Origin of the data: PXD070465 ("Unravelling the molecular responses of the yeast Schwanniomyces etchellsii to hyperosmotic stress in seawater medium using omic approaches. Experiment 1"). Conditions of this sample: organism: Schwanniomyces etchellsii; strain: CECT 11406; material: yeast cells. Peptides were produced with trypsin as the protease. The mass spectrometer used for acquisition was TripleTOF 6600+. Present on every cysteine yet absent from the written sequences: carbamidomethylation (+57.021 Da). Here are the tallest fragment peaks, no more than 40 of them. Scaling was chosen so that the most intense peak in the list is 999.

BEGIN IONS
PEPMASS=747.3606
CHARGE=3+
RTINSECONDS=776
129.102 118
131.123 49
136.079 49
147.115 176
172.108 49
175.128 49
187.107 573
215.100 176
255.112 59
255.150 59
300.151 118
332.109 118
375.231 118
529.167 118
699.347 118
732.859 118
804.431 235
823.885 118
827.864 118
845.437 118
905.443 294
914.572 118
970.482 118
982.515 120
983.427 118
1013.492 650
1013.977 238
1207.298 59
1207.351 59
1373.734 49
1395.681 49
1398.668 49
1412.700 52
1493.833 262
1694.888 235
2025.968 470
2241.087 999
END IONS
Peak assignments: 147.12 -> y1, 845.44 -> y7, 699.35 -> y12(2+), 804.43 -> y14(2+), 1694.89 -> y15, 905.44 -> y16(2+), 2025.97 -> y18, 1013.49 -> y18(2+), 215.10 -> b2, 129.10 -> y1-18, 187.11 -> a2, 332.11 -> int. SED
Best match: DVSEDSPIKDTAHEEQLAQK
Confidence in the match: 0.90
Other contenders: n/a
Modifications: none
Precursor error: -0.2 ppm
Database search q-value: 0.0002